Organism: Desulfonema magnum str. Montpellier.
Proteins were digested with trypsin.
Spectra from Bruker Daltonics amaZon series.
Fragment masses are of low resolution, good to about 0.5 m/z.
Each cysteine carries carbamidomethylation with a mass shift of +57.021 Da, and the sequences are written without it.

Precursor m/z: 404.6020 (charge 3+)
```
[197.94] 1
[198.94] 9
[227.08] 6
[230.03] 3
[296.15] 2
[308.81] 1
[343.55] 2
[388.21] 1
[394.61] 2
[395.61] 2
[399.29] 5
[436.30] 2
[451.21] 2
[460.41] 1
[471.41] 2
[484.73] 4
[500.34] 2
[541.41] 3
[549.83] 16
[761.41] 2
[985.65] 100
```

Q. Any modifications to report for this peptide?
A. No, nothing to report.

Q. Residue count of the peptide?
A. Peptide length = 11 residues.

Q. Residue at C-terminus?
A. Lysine [K].

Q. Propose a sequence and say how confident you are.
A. LLNGELIALKK
Certainty: 99%

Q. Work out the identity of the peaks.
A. 388.21: y3+ +LKK, 230.03: y4++ +A, 436.30: y8++, 985.65: y9+ +N, 549.83: y10++ +L, 227.08: b2+ +LL, 198.94: a2+